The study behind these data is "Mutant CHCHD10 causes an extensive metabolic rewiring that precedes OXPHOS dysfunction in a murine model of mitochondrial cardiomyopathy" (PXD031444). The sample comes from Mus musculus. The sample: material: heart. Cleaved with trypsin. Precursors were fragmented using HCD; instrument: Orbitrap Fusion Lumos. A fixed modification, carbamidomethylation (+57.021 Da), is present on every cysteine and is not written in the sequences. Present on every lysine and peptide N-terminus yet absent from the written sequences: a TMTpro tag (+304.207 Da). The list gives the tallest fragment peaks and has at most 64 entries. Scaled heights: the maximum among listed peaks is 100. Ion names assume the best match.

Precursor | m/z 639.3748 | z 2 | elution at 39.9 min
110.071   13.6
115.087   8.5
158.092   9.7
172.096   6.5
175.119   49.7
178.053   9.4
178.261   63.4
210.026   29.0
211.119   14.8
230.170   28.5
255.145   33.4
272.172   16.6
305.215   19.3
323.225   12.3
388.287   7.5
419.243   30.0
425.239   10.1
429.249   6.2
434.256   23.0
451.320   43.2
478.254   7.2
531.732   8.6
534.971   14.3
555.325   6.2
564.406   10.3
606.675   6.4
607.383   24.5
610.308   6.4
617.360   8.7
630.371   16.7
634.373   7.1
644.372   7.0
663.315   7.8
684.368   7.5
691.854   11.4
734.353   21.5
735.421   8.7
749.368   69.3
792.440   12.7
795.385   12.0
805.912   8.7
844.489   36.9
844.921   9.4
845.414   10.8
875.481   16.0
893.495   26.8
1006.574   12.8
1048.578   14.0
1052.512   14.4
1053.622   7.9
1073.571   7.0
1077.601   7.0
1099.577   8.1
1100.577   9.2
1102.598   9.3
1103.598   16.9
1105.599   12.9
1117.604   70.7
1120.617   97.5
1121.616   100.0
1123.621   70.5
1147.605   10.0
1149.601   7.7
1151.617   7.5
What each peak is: 175.119: y(1); 844.489: y(8); 255.145: y(2)-NH3; 893.495: b(6); 434.256: b(1); 305.215: intact tag; 630.371: p-H2O 2+; 272.172: y(2); 875.481: b(6)-H2O; 1006.574: b(7); 792.440: b(5); 158.092: y(1)-NH3; 735.421: b(4); 634.373: b(3); 644.372: y(6)
Match: ESITGTLPR
Reliability: 99%
Molecular formula: C49[13C]7H97N13[15N]2O18 | Bonds covered: 7 of 8 | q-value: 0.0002 | Species: Mus musculus